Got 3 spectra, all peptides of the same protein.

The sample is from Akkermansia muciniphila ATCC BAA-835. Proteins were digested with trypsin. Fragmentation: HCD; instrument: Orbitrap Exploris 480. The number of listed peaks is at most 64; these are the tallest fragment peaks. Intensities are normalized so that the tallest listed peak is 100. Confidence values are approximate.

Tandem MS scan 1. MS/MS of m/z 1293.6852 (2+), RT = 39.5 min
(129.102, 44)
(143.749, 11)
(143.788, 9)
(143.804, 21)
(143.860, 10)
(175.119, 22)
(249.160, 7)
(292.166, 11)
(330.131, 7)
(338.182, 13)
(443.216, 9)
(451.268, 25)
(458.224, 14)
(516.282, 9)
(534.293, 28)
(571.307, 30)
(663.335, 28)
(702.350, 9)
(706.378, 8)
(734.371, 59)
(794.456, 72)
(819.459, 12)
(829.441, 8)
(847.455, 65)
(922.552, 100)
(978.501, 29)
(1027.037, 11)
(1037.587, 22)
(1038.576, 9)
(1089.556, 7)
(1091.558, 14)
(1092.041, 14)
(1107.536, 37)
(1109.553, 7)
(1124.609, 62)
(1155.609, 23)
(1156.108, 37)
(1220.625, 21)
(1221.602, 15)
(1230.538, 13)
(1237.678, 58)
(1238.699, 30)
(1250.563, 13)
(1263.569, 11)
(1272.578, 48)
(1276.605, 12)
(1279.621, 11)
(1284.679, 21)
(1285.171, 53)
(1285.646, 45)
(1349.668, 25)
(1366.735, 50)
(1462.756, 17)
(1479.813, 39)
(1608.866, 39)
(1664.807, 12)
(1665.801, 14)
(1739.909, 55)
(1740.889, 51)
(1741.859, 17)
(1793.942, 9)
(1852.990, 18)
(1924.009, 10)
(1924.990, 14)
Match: LYKEEAIMELELSDKPFVLYR
Estimated confidence: 0.99
Assignments:
y1 +R 175.119
y2 +Y 338.182
y3 +L 451.268
y6 +PFV 794.456
y7 +K 922.552
y8 +D 1037.587
y9 +S 1124.609
y11 +EL 1366.735
y12 +L 1479.813
y13 +E 1608.866
y14 +M 1739.909
y15 +I 1852.990
y16 +A 1924.009
y17++ +E 1027.037
y18++ +E 1091.558
y19++ +K 1155.609
b4 534.293
b5 +E 663.335
b6 +A 734.371
b7 +I 847.455
b8 +M 978.501
b9 +E 1107.536
b10 +L 1220.625
b11 +E 1349.668
b12 +L 1462.756
b14 +SD 1664.807
b4-H2O 516.282
b7-H2O 829.441
a2 249.160
a6 706.378
a7 819.459
prec-H2O++ 1284.679
prec-NH3++ 1285.171
internal YK 292.166
internal EEA 330.131
internal EEAI 443.216
internal KEEA 458.224
y19++ 13C 1156.108
b14 13C 1665.801

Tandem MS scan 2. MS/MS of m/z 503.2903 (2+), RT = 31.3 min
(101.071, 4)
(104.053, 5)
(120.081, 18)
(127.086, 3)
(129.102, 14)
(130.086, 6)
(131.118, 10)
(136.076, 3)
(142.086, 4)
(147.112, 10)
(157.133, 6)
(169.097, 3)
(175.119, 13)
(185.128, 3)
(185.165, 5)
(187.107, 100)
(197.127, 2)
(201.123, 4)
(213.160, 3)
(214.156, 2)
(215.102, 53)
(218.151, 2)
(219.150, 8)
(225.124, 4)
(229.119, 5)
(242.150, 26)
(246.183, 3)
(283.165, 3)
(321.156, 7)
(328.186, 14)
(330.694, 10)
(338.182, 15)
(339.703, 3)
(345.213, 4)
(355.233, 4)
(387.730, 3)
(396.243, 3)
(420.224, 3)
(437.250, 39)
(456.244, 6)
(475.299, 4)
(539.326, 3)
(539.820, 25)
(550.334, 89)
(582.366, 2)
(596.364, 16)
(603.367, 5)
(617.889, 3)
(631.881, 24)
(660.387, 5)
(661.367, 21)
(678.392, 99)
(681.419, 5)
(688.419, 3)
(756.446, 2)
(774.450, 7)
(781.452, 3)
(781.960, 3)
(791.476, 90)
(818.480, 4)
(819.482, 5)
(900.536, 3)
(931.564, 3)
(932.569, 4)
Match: DVLQIVYR
Estimated confidence: 0.99
Assignments:
y1 +R 175.119
y2 +Y 338.182
y3 +V 437.250
y4 +I 550.334
y5 +Q 678.392
y5++ 339.703
y6 +L 791.476
y6++ 396.243
b2 +DV 215.102
b3 +L 328.186
b4 +Q 456.244
y2-NH3 321.156
y3-NH3 420.224
y5-NH3 661.367
y6-NH3 774.450
y6-NH3++ 387.730
a2 187.107
internal VL-CO 185.165
internal VL 213.160
internal LQ-CO 214.156
internal LQ 242.150
internal LQI 355.233
imm Q 101.071
imm Y 136.076

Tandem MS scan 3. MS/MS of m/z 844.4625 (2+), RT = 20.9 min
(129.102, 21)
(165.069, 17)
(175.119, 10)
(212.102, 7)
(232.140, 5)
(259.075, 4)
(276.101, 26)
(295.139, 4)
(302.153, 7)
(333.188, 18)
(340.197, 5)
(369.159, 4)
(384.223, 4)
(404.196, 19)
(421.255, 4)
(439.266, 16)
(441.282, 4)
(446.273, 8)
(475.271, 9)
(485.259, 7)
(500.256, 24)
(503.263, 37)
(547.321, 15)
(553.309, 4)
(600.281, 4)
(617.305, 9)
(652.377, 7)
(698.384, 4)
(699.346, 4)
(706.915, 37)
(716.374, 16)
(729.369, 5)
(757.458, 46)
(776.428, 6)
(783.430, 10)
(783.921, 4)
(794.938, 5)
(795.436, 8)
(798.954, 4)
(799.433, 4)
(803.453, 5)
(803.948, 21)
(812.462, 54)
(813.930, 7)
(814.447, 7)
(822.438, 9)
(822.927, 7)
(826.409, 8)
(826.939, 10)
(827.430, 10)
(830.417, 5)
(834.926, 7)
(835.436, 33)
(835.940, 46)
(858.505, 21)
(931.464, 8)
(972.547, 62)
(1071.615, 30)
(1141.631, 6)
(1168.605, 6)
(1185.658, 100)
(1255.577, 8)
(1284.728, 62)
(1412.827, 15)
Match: M[Oxidation]QKVNVNTPITITGR
Estimated confidence: 0.99
Assignments:
y1 +R 175.119
y2 +G 232.140
y3 +T 333.188
y4 +I 446.273
y5 +T 547.321
y7 +PI 757.458
y8 +T 858.505
y9 +N 972.547
y10 +V 1071.615
y11 +N 1185.658
y12 +V 1284.728
y13 +K 1412.827
y13++ 706.915
b2 +M[Oxidation]Q 276.101
b3 +K 404.196
b4 +V 503.263
b5 +N 617.305
b6 +V 716.374
b7 +N 830.417
b8 +T 931.464
b2-CH4SO 212.102
b2-NH3 259.075
b3-CH4SO 340.197
b4-CH4SO 439.266
b4-H2O 485.259
b5-CH4SO 553.309
b5-NH3 600.281
b6-CH4SO 652.377
b6-NH3 699.346
a4 475.271
prec-CH4SO++ 812.462
internal KVNV 441.282

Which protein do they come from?
Ribosome hibernation promoting factor (Amuc_0999, B2UQU2).

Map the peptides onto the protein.
MQKVNVNTPITITGR (1-15), LYKEEAIMELELSDKPFVLYR (150-170), DVLQIVYR (175-182).

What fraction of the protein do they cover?
44 of 197 residues (22%).